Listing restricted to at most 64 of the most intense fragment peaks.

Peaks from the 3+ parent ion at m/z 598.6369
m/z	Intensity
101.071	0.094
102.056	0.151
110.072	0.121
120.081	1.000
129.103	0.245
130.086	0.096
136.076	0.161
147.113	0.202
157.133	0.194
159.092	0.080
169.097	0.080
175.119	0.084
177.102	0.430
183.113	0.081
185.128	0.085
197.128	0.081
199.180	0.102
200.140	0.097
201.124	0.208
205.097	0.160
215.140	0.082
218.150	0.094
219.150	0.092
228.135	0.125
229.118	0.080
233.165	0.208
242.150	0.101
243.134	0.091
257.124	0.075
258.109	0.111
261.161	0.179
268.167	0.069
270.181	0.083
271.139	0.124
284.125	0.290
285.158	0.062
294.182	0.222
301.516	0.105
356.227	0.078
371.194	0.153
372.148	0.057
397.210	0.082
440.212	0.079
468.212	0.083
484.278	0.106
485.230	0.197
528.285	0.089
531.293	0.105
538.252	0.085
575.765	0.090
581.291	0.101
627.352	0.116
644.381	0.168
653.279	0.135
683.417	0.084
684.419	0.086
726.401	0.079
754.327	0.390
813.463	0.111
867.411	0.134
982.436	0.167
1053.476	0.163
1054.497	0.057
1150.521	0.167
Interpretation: LFVGNLPADITDEDFK (high, 99%)
Elemental formula: C82H124N18O27 | Monoisotopic mass: 1792.8883 Da | Mass error: +0.3 ppm | Intensity explained: 50% | Bonds covered: 11 of 15 | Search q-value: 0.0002 | From protein: Splicing factor proline and glutamine rich (SFPQ, A0A1D5P8I3) | Residues the ladder does not order: L1-F2, V3-N5, E13-D14
Marked peaks:
147.113 y1
294.182 y2
538.252 y4
653.279 y5
754.327 y6
867.411 y7
982.436 y8
1053.476 y9
1150.521 y10
575.765 y10++
261.161 b2
531.293 b5
644.381 b6
129.103 y1-H2O
130.086 y1-NH3
627.352 b6-NH3
233.165 a2
271.139 int. VGN
284.125 int. PAD
285.158 int. GNL
397.210 int. LPAD
102.056 imm. E
120.081 imm. F

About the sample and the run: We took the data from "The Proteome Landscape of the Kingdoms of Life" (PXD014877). Sample conditions: organism: Gallus gallus; fraction: high-pH fraction 7. Digestion protease: trypsin. Instrument: Q Exactive, HCD.